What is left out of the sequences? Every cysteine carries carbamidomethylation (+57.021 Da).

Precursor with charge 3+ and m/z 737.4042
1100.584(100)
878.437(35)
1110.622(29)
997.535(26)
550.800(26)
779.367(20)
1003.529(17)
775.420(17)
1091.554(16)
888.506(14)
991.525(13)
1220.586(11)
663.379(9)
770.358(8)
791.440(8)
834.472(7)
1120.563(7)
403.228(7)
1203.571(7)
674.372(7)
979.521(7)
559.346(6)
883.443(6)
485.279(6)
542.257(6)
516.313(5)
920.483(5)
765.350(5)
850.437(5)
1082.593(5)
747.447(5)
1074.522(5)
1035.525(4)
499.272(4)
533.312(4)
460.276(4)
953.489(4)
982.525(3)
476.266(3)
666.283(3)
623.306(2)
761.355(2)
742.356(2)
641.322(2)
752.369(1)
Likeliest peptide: KKFETLSYLPDLTDVELAK
Probability correct: 99%
Modifications: none; Chemical formula: C102H164N22O32; Theoretical neutral mass: 2209.1882 Da; Bond coverage: 11 of 18; Measured neutral mass: 2209.191 Da; Order not fixed by the main ion series: K1-E4, T5-L6, E16-K19
Ions assigned: 460.276 is y4 | 499.272 is b8++ | 533.312 is b4 | 550.800 is y10++ | 559.346 is y5 | 674.372 is y6 | 747.447 is b6 | 775.420 is y7 | 834.472 is b7 | 888.506 is y8 | 979.521 is b8-H2O | 997.535 is b8 | 1003.529 is y9 | 1100.584 is y10 | 1110.622 is b9
Another precursor seems to contribute: LGEHNIDVLEGNEQFINAAK, 3+, precursor 737.71. Ions: 403.228 is y4 | 516.313 is y5 | 663.379 is y6 | 779.367 is b7 | 791.440 is y7 | 878.437 is b8 | 920.483 is y8 | 991.525 is b9 | 1091.554 is y10 | 1120.563 is b10 | 1220.586 is y11

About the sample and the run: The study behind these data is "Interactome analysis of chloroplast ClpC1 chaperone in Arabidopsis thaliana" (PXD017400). Source species: Arabidopsis thaliana. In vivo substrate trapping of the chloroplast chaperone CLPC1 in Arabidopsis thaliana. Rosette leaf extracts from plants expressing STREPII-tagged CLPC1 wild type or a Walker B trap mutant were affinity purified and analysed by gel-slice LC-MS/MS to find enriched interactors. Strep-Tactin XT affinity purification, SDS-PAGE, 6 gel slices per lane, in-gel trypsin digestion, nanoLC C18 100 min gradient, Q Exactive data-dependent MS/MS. Experimental condition: material: rosette leaf, StrepTactin affinity eluate. The sample was digested using trypsin. Instrument used: Q Exactive.